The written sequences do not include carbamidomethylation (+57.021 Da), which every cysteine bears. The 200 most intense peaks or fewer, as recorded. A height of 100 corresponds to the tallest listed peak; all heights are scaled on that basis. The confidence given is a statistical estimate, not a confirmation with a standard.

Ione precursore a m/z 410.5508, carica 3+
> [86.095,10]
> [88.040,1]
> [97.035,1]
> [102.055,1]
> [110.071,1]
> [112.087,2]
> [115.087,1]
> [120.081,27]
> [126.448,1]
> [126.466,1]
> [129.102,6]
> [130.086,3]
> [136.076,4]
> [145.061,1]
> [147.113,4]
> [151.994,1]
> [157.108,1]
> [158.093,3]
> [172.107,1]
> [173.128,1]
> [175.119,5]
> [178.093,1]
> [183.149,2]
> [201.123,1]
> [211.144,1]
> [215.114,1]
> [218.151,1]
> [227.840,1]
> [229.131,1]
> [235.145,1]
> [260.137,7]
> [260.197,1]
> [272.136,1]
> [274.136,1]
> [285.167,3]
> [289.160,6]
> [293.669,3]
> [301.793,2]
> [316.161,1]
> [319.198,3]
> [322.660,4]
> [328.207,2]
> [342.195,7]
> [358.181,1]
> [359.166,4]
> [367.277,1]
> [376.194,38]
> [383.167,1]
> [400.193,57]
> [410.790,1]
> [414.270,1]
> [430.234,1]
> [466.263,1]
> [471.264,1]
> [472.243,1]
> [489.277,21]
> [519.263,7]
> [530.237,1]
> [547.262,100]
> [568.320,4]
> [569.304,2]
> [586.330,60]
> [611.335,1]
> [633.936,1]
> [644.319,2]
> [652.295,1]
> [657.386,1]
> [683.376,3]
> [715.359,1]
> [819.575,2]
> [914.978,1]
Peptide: RQDFPPLSGGR, probability 99%
Monoisotopic mass: 1228.6313 Da
Precursor mass error: -0.6 ppm
Matched intensity: 88%
Bonds covered: 8 of 10
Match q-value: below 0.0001
Source protein: LsmAD domain-containing protein (SMACR_04147, A0A8S8ZR90)
Position in protein: 166-176
Taxon: Sordaria macrospora
Residues the ladder does not order: R1-Q2
Ions assigned:
175.119 y1
289.160 y3
376.194 y4
489.277 y5
586.330 y6
293.669 y6++
683.376 y7
342.195 y7++
285.167 b2
400.193 b3
547.262 b4
274.136 b4++
644.319 b5
322.660 b5++
157.108 y1-H2O
158.093 y1-NH3
215.114 y2-NH3
272.136 y3-NH3
358.181 y4-H2O
359.166 y4-NH3
471.264 y5-H2O
568.320 y6-H2O
569.304 y6-NH3
383.167 b3-NH3
530.237 b4-NH3
519.263 b10-H2O++
145.061 internal SG
173.128 internal LS-CO
183.149 internal PL-CO
201.123 internal LS
211.144 internal PL
86.095 immonium L/I
88.040 immonium D
112.087 immonium R-NH3
120.081 immonium F

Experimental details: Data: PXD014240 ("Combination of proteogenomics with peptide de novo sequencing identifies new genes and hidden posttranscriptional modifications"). The sample under study is from Sordaria macrospora. Recorded for this sample: strain: R19027 (wild type); genotype: wild type; genome: PRJNA391581; material: mycelium; time: 7 days; medium: BMM liquid medium; method: trypsin digestion, pH 8. The digest was prepared with trypsin.